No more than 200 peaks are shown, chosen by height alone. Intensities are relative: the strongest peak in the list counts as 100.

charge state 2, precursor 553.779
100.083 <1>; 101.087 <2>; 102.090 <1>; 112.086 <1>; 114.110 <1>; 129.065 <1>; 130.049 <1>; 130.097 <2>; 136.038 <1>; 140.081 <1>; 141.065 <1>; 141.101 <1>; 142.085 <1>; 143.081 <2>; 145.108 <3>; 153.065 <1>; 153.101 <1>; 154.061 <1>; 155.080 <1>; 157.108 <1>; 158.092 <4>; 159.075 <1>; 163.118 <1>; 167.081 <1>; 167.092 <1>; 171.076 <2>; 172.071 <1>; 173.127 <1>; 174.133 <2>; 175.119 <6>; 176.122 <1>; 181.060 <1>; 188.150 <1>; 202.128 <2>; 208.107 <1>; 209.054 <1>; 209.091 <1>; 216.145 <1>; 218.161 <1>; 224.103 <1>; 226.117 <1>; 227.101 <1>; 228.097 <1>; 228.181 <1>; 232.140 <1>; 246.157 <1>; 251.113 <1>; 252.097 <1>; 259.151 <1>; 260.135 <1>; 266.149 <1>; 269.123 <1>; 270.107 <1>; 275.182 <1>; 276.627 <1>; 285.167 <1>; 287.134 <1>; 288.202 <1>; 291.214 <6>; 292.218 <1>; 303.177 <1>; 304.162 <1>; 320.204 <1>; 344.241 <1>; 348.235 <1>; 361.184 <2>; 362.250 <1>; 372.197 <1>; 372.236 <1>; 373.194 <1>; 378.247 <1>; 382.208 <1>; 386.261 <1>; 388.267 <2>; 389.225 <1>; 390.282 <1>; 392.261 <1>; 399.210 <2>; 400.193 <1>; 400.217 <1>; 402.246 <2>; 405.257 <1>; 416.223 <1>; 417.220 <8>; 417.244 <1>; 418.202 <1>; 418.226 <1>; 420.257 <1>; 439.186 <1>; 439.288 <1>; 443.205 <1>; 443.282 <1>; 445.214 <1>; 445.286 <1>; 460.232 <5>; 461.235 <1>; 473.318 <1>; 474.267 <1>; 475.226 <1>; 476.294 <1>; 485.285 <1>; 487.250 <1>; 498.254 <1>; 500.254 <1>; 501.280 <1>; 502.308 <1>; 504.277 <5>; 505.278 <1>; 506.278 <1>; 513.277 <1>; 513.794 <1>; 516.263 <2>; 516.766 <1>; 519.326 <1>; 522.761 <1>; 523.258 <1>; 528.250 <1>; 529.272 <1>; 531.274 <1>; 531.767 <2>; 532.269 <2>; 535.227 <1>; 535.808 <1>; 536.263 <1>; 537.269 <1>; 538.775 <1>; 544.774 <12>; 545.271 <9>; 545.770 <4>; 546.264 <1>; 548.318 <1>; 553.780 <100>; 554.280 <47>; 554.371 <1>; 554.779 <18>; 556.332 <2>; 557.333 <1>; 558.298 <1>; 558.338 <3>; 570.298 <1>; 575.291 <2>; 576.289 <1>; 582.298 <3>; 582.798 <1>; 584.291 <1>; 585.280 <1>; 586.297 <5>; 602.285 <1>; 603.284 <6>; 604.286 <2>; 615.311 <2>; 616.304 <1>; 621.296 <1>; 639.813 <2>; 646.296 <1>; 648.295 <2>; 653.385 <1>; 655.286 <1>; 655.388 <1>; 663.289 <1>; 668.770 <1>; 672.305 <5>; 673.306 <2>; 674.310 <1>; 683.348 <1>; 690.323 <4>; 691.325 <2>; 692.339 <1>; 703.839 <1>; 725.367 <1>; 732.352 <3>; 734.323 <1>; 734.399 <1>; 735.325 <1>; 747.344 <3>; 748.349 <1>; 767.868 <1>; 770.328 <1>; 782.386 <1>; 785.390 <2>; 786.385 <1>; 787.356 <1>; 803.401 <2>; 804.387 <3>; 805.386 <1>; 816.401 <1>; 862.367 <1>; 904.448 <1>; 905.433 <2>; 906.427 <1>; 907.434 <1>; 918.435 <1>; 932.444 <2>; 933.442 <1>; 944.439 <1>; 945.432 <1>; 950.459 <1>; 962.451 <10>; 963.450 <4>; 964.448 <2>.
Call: (itraq4)-GTNE(cam)SLER
Confidence: fairly high, 90%
Other possibilities: nothing close
Theoretical neutral mass: 1105.5486 Da
Intensity explained: 63%
Backbone bonds with an ion: 7 of 7
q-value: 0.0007
Measured neutral mass: 1105.543 Da
Order not shown by the fragments: none
Ions assigned: 112.086 imm R-NH3; 114.110 reporter ion; 145.108 cleaved tag; 157.108 y1-H2O; 158.092 y1-NH3; 174.133 a1; 175.119 y1; 176.122 y1 iso1; 202.128 b1; 275.182 a2; 285.167 b2-H2O; 287.134 y2-NH3; 303.177 b2; 304.162 y2; 389.225 a3; 399.210 b3-H2O; 400.193 b3-NH3; 400.217 b3-H2O iso1; 417.220 b3; 417.244 y3; 418.226 b3 iso1; 487.250 y4-NH3; 504.277 y4; 505.278 y4 iso1; 506.278 y4 iso2; 544.774 p-H2O++; 545.271 p-H2O++ iso1; 545.770 p-H2O++ iso2; 553.780 p++; 554.280 p++ iso1; 554.779 p++ iso2; 575.291 a4; 576.289 a4 iso1; 585.280 b4-H2O; 603.284 b4; 604.286 b4 iso1; 672.305 b5-H2O; 673.306 b5-H2O iso1; 674.310 b5-H2O iso2; 690.323 b5; 691.325 b5 iso1; 785.390 b6-H2O; 787.356 y6-NH3; 803.401 b6; 804.387 y6; 805.386 y6 iso1; 904.448 a7; 905.433 y7; 932.444 b7; 933.442 b7 iso1

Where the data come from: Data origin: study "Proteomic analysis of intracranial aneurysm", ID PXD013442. The analysed material came from Homo sapiens. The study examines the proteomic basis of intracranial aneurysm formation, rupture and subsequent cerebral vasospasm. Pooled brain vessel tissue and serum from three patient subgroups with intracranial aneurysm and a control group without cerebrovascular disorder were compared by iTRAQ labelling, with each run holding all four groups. The sample: material: brain vessel tissue; groups in itraq mix: control and three intracranial aneurysm subgroups (pooled). Cleavage enzyme: trypsin. Note that the data were acquired on LTQ Orbitrap with HCD fragmentation.